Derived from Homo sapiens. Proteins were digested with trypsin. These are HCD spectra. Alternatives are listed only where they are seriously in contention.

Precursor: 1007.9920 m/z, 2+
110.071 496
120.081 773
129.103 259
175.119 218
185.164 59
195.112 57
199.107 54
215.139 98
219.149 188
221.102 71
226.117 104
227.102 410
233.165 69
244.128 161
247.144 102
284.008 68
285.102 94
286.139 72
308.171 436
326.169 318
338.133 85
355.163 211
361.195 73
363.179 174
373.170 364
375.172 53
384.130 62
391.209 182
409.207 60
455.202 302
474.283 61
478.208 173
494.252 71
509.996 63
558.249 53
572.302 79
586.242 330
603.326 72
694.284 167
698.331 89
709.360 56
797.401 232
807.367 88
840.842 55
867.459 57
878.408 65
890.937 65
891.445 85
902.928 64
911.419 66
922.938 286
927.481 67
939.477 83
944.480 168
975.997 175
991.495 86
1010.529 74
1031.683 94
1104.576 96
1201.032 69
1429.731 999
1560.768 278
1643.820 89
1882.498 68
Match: VAHM(+15.99)MPDILLALTDDMGR
Certainty: 99%
Modifications: oxidation on M4; Molecular formula: C85H143N23O27S3; Calculated mass: 2013.9686 Da; Precursor mass error: +0.4 ppm; Bond coverage: 12 of 17; Protein: Lecithin retinol acyltransferase (LRAT, O95237); Position in protein: 70-87; Protein's organism: Homo sapiens; Residues whose order the peaks leave open: V1-A2, P6-I8, T13-D14, M16-G17
Fragment annotation: H immonium (110.071); y1 (175.119); int LT (215.139); int HM(+15.99) (285.102); b3 (308.171); int PDI (326.169); y3 (363.179); b4-CH4SO (391.209); b4 (455.202); y4 (478.208); a5 (558.249); b5 (586.242); y6 (694.284); y7 (807.367); y8 (878.408); y16-CH4SO^2 (890.937); y16-CH4SO^2 isotope (891.445); b8 (911.419); y16^2 (922.938); precursor-CH4SO^2 (975.997); y9 (991.495); y10 (1104.576); y13 (1429.731); y14 (1560.768); y15-CH4SO (1643.820)